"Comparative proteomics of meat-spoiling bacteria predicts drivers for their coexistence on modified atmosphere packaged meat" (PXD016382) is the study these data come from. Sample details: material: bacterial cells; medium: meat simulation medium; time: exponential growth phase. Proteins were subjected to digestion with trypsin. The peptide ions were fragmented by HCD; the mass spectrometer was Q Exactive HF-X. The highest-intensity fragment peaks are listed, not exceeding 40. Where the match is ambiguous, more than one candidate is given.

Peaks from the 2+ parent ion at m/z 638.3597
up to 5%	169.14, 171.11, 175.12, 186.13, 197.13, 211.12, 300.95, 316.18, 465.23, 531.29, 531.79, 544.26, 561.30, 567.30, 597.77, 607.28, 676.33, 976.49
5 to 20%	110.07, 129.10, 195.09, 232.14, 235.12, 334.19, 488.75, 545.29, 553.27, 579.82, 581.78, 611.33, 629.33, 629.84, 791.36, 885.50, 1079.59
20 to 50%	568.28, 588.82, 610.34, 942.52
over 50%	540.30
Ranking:
- VPHGGGGVVQNVR, high
Modifications: none
Molecular formula: C54H90N20O16
Precursor mass error: +16.0 ppm
Bonds covered: 5 of 12
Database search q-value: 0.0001
Matched peaks:
* 110.07 = immonium H
* 169.14 = a2
* 175.12 = y1
* 195.09 = internal HG
* 197.13 = b2
* 235.12 = internal PH
* 316.18 = b3-H2O
* 334.19 = b3
* 531.79 = y11-NH3++
* 540.30 = y11++
* 588.82 = y12++
* 629.84 = prec-NH3++
* 885.50 = y9
* 942.52 = y10
* 1079.59 = y11
Probably mixed in: LGEGKDDSIEGR [z=2] - b2 171.11, y2 232.14, y5 561.30, y6 676.33, y7 791.36, y9 976.49